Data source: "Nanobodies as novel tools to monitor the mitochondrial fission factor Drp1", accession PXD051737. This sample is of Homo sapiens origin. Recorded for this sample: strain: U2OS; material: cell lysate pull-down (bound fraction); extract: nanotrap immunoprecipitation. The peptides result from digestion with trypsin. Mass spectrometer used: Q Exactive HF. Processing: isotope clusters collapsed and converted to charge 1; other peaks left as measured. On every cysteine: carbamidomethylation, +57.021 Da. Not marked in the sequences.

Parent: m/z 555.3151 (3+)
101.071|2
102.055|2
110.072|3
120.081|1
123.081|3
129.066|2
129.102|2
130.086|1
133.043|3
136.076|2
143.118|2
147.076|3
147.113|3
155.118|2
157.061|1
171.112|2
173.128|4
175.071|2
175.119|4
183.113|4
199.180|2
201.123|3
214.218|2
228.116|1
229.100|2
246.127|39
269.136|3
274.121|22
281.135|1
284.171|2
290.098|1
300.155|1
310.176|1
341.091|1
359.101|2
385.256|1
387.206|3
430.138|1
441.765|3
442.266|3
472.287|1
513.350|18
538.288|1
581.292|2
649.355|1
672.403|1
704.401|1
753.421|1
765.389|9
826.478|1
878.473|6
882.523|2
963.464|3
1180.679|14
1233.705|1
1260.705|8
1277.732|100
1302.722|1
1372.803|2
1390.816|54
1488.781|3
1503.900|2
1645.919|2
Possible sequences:
* CLFIQGKLLFAEPK (confidence 0.75)
Measured neutral mass: 1662.923 Da
Marked peaks: 147.11 = y1 | 704.40 = y6 | 1390.82 = y12 | 1503.90 = y13 | 274.12 = b2 | 129.10 = y1-H2O | 130.09 = y1-NH3 | 1372.80 = y12-H2O | 133.04 = a1 | 246.13 = a2 | 101.07 = immonium Q | 102.06 = immonium E | 120.08 = immonium F